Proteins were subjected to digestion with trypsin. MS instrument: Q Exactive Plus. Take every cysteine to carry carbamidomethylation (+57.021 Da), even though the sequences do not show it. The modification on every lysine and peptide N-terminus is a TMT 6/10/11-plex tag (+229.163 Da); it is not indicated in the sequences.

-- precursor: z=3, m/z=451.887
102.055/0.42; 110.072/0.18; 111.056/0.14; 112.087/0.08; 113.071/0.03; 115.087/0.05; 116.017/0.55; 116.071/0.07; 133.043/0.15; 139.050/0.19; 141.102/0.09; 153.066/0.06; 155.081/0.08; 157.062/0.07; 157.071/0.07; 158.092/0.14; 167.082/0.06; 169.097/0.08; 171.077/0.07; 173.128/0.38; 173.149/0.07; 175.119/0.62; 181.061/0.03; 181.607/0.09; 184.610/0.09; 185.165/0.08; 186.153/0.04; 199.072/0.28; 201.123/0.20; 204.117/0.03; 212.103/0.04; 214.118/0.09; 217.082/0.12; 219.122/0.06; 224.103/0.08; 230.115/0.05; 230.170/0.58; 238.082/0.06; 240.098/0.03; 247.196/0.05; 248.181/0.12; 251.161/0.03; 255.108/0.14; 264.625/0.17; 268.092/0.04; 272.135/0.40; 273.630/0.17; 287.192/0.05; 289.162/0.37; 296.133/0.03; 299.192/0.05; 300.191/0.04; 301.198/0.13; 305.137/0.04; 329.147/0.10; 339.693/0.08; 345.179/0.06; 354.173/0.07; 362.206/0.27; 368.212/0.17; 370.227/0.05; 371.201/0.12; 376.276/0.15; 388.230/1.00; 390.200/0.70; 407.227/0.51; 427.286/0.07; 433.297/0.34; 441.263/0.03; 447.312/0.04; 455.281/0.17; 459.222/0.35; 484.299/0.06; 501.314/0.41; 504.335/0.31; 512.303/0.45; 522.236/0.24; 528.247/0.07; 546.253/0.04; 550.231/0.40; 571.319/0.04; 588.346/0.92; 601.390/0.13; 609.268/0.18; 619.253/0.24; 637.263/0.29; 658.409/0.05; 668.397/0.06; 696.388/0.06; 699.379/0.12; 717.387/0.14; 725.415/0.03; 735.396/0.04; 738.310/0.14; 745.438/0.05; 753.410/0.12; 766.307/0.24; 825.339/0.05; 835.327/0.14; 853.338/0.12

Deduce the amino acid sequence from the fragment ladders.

The precursor, m/z 451.887 with charge state 3+, has neutral mass 1352.639 Da.

Starting from water plus a proton (19.018), the y series reads from the C-terminus:
y1 175.119: +156.101 = R
y2 289.162: +114.043 = N
y3 388.230: +99.068 = V
y4 501.314: +113.084 = L/I
y5 588.346: +87.032 = S
y6 717.387: +129.041 = E
Delta (MH+ - last y): 636.26 = a gap that this step does not resolve

The b series is read from the N-terminus and starts from a proton (1.007):
b1 390.200: +389.193 = C(+57.02) with the terminal +229.16
b2 550.231: +160.031 = C(+57.02)
b3 637.263: +87.032 = S
b4 766.307: +129.044 = E
b5 853.338: +87.031 = S

The matching peptide is CCSESLVNR; 1352.638 Da is its calculated mass. The mass differences alone cannot distinguish L from I.

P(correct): 99%
What each peak is: y1 175.119, y2 289.162, y3 388.230, y4 501.314, y4^2+ 251.161, y5 588.346, y6 717.387, b1 390.200, b2 550.231, b3 637.263, b4 766.307, b5 853.338, y1-NH3 158.092, y2-NH3 272.135, y3-NH3 371.201, y5-NH3 571.319, y6-H2O 699.379, b3-H2O 619.253, b5-H2O 835.327, a1 362.206, a2 522.236, a3 609.268, a4 738.310, a5 825.339, int(SL-CO) 173.128, int(SE-H2O) 199.072, int(SL) 201.123, int(VN) 214.118, int(SE) 217.082, int(SLV) 300.191, imm. E 102.055, imm. R-NH3 112.087, imm. C(cam) 133.043, whole tag 230.170